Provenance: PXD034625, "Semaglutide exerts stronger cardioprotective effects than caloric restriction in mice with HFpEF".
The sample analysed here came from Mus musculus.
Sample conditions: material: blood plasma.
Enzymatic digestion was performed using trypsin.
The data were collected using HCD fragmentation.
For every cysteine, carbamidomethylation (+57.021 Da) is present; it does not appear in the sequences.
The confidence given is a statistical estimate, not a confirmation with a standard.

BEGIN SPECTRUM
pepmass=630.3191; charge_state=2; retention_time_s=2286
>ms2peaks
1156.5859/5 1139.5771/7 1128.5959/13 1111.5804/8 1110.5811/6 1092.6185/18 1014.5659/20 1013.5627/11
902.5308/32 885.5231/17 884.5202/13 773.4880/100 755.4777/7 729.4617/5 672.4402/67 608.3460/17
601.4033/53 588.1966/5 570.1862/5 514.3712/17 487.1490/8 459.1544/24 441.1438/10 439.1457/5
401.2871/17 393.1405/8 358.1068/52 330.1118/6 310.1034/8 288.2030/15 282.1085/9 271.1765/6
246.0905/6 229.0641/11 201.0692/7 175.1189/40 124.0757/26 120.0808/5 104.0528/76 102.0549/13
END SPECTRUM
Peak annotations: no ion series assigned
Peptide call: none found